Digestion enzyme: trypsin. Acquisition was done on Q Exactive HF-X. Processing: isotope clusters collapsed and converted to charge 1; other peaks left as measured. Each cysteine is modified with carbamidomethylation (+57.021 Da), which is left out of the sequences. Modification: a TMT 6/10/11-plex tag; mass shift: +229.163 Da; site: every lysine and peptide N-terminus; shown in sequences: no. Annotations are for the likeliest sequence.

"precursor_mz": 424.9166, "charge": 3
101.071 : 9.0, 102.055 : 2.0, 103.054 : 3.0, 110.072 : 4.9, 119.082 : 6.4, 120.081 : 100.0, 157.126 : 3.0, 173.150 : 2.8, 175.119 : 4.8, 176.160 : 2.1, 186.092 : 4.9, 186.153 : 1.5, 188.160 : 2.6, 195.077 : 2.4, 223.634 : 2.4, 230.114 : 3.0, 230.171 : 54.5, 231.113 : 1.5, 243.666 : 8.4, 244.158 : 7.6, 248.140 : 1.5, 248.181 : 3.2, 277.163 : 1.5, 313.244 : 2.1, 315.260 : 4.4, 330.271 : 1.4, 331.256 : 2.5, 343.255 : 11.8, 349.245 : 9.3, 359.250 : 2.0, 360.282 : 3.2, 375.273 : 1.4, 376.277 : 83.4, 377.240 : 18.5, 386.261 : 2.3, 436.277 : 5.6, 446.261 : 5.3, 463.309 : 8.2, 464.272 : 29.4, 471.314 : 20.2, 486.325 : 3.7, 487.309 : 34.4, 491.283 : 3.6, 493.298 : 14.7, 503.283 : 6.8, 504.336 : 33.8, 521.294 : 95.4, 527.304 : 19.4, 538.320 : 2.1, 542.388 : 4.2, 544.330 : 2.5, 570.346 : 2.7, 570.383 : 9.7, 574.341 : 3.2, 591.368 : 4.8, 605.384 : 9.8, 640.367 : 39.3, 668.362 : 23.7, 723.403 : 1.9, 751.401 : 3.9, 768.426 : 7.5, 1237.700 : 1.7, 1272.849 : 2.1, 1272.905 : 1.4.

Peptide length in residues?
Residue count: 7.

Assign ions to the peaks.
376.28 [y1]; 504.34 [y2]; 605.38 [y3]; 377.24 [b1]; 464.27 [b2]; 521.29 [b3]; 668.36 [b4]; 359.25 [y1-NH3]; 486.33 [y2-H2O]; 487.31 [y2-NH3]; 244.16 [y2-NH3^2]; 446.26 [b2-H2O]; 503.28 [b3-H2O]; 751.40 [b5-H2O]; 349.25 [a1]; 436.28 [a2]; 493.30 [a3]; 640.37 [a4]; 230.11 [internal TQ]; 101.07 [Imm-Q]; 120.08 [Imm-F]; 230.17 [cleaved tag]

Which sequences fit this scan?
FSGFTQK (99%)

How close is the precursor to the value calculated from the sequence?
The m/z calculates to 424.9166, so the error is 0.0 ppm.

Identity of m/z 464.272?
m/z 464.272 is assigned as b2, that is, the first 2 residues (FS), charge 1+.